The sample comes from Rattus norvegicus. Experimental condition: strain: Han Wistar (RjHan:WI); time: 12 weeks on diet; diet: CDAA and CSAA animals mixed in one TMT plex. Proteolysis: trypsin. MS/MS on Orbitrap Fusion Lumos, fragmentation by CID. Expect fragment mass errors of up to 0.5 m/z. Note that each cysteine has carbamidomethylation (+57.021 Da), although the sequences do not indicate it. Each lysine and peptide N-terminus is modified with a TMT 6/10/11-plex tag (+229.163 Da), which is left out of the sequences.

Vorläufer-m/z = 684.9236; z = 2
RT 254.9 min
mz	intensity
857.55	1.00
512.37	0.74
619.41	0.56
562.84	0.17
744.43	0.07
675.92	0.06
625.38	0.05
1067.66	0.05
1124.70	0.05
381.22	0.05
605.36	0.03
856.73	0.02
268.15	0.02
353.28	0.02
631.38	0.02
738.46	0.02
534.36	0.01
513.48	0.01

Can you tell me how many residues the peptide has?
11 residues in total.

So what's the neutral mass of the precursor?
First m/z − 1.00728, then × 2: 1367.833 Da.

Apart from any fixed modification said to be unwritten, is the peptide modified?
Modifications to report: none.

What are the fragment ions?
y_5 (512.37), y_6 (625.38), b_4 (631.38), b_5 (744.43), b_6 (857.55), b_8 (1067.66), b_9 (1124.70), b_9²⁺ (562.84), prec-H2O²⁺ (675.92), y_5 iso1 (513.48)

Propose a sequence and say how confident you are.
SAGWIIPIGLL (very strong)

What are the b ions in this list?
b4, b5, b6, b8 and b9.